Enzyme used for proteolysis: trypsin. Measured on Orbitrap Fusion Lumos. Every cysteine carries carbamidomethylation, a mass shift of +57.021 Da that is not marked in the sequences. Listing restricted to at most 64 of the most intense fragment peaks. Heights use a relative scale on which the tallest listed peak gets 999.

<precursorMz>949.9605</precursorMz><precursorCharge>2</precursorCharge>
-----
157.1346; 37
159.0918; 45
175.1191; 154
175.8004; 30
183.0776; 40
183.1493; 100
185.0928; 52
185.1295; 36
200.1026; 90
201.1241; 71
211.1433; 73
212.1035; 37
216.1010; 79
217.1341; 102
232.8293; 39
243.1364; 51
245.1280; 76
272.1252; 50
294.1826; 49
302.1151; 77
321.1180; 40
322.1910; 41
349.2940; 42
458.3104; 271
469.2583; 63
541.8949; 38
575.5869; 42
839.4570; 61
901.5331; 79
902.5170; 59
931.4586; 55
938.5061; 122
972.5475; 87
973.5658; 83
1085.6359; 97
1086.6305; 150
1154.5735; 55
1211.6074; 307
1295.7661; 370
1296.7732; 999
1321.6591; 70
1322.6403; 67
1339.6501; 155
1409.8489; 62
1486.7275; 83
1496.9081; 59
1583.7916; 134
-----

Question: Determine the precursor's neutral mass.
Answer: 1897.906 Da, from (m/z − 1.00728) × 2.

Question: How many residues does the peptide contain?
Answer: It contains 15 residues.

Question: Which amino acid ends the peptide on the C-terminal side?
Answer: That is arginine (R).

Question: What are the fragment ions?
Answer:
* 175.1191 = y1 +R
* 322.1910 = y2 +F
* 469.2583 = y3 +F
* 839.4570 = y6 +QLE
* 938.5061 = y7 +V
* 1154.5735 = y9 +TD
* 1211.6074 = y10 +G
* 1339.6501 = y11 +Q
* 1486.7275 = y12 +F
* 1583.7916 = y13 +P
* 1321.6591 = y11-H2O
* 1322.6403 = y11-NH3
* 159.0918 = imm. W

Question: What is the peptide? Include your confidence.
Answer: WEPFQGTDVQLEFFR
ID confidence: 0.99